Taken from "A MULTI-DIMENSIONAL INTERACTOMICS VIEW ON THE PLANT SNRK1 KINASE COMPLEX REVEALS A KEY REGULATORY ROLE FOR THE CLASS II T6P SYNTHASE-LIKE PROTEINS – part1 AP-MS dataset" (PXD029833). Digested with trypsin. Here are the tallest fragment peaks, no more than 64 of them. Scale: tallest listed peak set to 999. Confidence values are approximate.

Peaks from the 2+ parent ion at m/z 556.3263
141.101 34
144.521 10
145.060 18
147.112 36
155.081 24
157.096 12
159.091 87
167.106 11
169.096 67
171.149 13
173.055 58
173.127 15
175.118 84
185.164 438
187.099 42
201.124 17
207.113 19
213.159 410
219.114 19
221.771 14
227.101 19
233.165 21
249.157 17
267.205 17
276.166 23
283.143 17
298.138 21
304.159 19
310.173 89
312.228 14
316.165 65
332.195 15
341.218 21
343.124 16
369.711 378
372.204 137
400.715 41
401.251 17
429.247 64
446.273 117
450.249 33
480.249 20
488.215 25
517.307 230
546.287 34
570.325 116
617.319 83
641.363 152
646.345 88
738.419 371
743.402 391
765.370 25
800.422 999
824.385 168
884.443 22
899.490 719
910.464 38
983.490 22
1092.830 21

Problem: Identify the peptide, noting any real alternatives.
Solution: VLVGPEAGLTR (firm)

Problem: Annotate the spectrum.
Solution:
| m/z | ion |
|---|---|
| 155.081 | GP internal |
| 157.096 | VG internal |
| 175.118 | y1 |
| 185.164 | a2 |
| 213.159 | b2 |
| 227.101 | PE internal |
| 276.166 | y2 |
| 298.138 | PEA internal |
| 312.228 | b3 |
| 372.204 | y7 2+ |
| 400.715 | y8 2+ |
| 429.247 | y4-NH3 |
| 446.273 | y4 |
| 450.249 | y9 2+ |
| 517.307 | y5 |
| 646.345 | y6 |
| 743.402 | y7 |
| 800.422 | y8 |
| 899.490 | y9 |

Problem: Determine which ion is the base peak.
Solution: For m/z 800.422, the assignment is y8: the last 8 residues (GPEAGLTR), charge 1+.